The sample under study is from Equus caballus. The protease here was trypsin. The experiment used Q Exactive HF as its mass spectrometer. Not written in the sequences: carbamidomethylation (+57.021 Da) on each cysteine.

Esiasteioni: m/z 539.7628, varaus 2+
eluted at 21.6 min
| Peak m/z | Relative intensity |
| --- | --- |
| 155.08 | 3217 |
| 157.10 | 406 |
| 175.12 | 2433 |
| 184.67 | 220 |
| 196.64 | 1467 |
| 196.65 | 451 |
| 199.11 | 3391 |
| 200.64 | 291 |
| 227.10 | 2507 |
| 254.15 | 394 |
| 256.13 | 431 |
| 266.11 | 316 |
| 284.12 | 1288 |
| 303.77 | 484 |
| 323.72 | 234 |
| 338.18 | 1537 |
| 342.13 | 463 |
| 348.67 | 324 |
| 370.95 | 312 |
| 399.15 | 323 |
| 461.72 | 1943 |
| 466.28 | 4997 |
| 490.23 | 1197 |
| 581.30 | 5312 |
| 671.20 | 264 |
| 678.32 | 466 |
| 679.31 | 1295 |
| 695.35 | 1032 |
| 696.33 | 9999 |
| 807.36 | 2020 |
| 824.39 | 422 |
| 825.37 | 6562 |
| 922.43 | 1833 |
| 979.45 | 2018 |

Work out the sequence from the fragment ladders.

A neutral mass of 1077.511 Da follows from the precursor at m/z 539.7628 with charge 2+.

Starting from water plus a proton (19.018), the y series reads from the C-terminus:
y1 175.12: +156.10 = R
y2 338.18: +163.06 = Y
y3 466.28: +128.10 = K
y4 581.30: +115.02 = D
y5 696.33: +115.03 = tentatively D
y6 825.37: +129.04 = E
y7 922.43: +97.06 = P
y8 979.45: +57.02 = G
Subtract the last y ion from the whole peptide (MH+): 99.07 = V

b-ion ladder, read starting at the N-terminus, from a single proton (1.007):
b(n) 157.10: +156.09 = possibly R, or G + V
b(n) 254.15: +97.05 = P

From these steps alone: VGPE<115.03>DKYR.

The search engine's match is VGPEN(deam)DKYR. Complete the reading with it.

115.03 = N(deam) (calculated 115.027)
The peptide's calculated mass is 1077.509 Da.

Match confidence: firm, 99%
Matched peaks:
696.33 → y5
825.37 → y6
581.30 → y4
466.28 → y3
199.11 → internal-PE-CO
155.08 → internal-GP
227.10 → internal-PE
175.12 → y1
807.36 → y6-H2O
979.45 → y8
461.72 → y7++
922.43 → y7
338.18 → y2
679.31 → y5-NH3
284.12 → internal-GPE
490.23 → y8++
678.32 → y5-H2O
342.13 → internal-PEN(deam)
157.10 → b2
254.15 → b3
348.67 → y5++
399.15 → internal-GPEN(deam)
266.11 → internal-GPE-H2O